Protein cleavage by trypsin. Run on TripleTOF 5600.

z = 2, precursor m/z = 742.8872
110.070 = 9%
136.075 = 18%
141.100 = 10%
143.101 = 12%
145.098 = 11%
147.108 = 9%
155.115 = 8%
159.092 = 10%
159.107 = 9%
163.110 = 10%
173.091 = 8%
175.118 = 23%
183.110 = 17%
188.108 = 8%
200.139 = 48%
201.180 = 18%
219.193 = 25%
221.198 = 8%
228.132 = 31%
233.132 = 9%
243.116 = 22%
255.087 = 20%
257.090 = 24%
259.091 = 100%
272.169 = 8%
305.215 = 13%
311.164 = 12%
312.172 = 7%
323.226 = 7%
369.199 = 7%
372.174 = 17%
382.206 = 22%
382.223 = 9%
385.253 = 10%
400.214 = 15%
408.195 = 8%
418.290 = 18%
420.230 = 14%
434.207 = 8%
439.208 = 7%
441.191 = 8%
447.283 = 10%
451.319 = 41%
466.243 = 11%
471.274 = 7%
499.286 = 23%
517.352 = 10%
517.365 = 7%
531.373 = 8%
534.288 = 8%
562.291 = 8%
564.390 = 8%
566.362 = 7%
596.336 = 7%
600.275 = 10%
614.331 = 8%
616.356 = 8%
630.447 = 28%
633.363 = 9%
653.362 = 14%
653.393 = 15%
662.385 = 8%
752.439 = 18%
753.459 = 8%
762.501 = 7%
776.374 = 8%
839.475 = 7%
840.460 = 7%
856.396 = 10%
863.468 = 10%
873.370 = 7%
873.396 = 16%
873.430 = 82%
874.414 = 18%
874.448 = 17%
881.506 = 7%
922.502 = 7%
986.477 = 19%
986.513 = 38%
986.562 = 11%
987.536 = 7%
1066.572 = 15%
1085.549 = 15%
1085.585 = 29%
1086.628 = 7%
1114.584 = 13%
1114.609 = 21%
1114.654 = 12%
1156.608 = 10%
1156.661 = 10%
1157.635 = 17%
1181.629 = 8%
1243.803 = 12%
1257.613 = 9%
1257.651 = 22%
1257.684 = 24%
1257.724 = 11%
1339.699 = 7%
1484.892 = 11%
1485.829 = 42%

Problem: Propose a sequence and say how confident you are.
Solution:
1. NITAVIPYFGYAR, probability 99%

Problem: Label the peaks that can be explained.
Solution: 175.118 y1 +R; 466.243 y4 +GYA; 776.374 y6 +YF; 873.430 y7 +P; 986.513 y8 +I; 1085.585 y9 +V; 1156.608 y10 +A; 1257.651 y11 +T; 228.132 b2 +NI; 400.214 b4 +TA; 499.286 b5 +V; 856.396 y7-NH3; 382.206 b4-H2O; 200.139 a2; 136.075 imm. Y